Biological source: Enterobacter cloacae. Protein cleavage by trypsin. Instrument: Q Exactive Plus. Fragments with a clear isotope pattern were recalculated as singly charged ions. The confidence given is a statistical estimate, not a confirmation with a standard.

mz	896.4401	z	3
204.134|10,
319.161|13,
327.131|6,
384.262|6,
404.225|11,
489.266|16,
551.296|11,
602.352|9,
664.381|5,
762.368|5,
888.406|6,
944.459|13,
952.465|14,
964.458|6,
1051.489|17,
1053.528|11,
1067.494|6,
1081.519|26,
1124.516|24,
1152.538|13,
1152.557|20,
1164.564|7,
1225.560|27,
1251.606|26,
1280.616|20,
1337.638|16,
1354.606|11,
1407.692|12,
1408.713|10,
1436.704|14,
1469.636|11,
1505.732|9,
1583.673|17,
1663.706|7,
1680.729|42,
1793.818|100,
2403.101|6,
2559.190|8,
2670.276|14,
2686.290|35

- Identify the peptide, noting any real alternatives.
  KGVVAC(cam)SAGNHAQGVSLSC(cam)AMLGIDGK [0.99]

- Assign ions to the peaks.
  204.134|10 [y2+],
319.161|13 [y3+],
327.131|6 [?],
384.262|6 [b4+],
404.225|11 [?],
489.266|16 [y5+],
551.296|11 [?],
602.352|9 [y6+],
664.381|5 [?],
762.368|5 [b16++],
888.406|6 [?],
944.459|13 [b10+],
952.465|14 [?],
964.458|6 [y9+],
1051.489|17 [y10+],
1053.528|11 [a11+],
1067.494|6 [?],
1081.519|26 [b11+],
1124.516|24 [?],
1152.538|13 [y23++],
1152.557|20 [b12+],
1164.564|7 [y11+],
1225.560|27 [?],
1251.606|26 [y12+],
1280.616|20 [b13+],
1337.638|16 [b14+],
1354.606|11 [?],
1407.692|12 [y14+],
1408.713|10 [a15+],
1436.704|14 [b15+],
1469.636|11 [?],
1505.732|9 [b16-H2O+],
1583.673|17 [?],
1663.706|7 [?],
1680.729|42 [?],
1793.818|100 [?],
2403.101|6 [y24+],
2559.190|8 [y26+],
2670.276|14 [?],
2686.290|35 [?]

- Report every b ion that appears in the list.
  b4, b10, b11, b12, b13, b14, b15 and b16.

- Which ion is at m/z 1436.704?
  That peak, m/z 1436.704, is b15+: the first 15 residues (KGVVACSAGNHAQGV), charge 1+.

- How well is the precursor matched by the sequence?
  The mass error is -0.2 ppm, as the calculated m/z is 896.4403.